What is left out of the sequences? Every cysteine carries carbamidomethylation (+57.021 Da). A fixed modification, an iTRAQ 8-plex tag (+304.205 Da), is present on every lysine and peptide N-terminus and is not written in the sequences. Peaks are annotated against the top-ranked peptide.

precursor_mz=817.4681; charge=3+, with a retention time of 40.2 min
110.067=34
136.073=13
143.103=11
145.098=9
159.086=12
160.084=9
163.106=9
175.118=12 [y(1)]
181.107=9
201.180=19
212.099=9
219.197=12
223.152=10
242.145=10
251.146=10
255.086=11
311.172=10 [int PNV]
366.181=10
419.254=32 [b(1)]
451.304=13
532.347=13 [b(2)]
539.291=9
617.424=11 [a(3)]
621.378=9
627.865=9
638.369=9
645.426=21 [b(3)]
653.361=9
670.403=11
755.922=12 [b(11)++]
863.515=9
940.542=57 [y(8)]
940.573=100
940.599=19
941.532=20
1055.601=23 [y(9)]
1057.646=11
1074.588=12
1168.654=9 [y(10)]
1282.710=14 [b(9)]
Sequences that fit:
  NLILQGDAH[Oxidation]IDPNVLQLTR (prob. 30%)
  anything else (prob. 70%)
Measured neutral mass: 2449.382 Da

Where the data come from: The material is from Arachis hypogaea. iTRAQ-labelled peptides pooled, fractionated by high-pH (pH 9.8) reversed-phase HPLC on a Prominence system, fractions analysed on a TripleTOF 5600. Recorded for this sample: run type: fraction series; material: shell; extract: high-pH reversed-phase peptide fraction; itraq channels: mixed treatment conditions. For digestion, trypsin was used. Source instrument: TripleTOF 5600.